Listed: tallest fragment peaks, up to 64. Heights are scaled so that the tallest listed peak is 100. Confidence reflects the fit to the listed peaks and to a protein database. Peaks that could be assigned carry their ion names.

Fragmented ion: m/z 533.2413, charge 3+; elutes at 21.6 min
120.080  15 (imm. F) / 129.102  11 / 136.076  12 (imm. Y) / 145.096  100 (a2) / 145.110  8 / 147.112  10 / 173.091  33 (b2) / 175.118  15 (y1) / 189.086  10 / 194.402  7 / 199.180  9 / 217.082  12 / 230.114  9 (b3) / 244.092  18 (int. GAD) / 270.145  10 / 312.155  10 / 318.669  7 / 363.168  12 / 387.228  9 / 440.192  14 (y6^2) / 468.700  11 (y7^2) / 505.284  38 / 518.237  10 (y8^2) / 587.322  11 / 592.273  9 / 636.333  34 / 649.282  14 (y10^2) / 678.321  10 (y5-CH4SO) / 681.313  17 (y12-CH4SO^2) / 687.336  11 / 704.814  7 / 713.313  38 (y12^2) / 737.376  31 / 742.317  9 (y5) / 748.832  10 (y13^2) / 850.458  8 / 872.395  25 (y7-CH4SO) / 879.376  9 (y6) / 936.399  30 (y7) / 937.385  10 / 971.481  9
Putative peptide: TAGADFVGHEM(ox)YQR
Confidence in the match: 99%
Could also be: -
Modified residues: oxidation on M11; Formula: C68H100N20O23S; Calculated mass: 1596.6991 Da; Precursor error: +1.9 ppm; Intensity explained: 59%; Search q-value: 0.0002; Protein's organism: Caenorhabditis elegans; Residues the ladder does not order: D5-F6, E10-Q13

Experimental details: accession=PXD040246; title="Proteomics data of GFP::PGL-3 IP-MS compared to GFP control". The sample was prepared from Caenorhabditis elegans. Embryo extracts incubated with GFP-Trap beads, washed, boiled in SDS buffer, SDS-PAGE and in-gel digestion; nanoLC (C18, 73-min gradient) on Orbitrap Exploris 480 with FAIMS Pro (CV -45/-65), DDA, label-free quantification. Sample details: material: embryos; treatment: heat stress (26 °C); extract: GFP-Trap immunoprecipitation. Digestion enzyme: trypsin. Instrument used: Orbitrap Exploris 480. Fragmentation used: HCD.